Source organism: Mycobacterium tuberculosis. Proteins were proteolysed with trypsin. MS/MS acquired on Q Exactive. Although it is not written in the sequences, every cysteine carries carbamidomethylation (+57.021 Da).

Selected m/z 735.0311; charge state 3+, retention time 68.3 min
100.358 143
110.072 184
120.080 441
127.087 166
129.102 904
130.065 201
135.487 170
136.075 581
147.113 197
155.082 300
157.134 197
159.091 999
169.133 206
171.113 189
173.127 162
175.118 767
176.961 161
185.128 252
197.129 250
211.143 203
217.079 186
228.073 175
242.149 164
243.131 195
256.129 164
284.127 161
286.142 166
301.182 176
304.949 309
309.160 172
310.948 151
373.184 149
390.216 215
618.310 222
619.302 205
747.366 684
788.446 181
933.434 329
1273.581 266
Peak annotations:
immonium W	159.09
y1	175.12
y7	747.37
immonium Y	136.08
y8	933.43
y11	1273.58
y6	618.31
y4	390.22
y4-NH3	373.18
Ranking: {"AKPVYEELPGWWEDISGAR": "fairly high"}
Modifications: none; Formula: C102H147N25O30; Calculated monoisotopic mass: 2202.0746 Da; Backbone bonds with an ion: 6 of 18; Protein: Adenylosuccinate synthetase (purA, P9WHN3); Protein positions: 367-385; Organism: Mycobacterium tuberculosis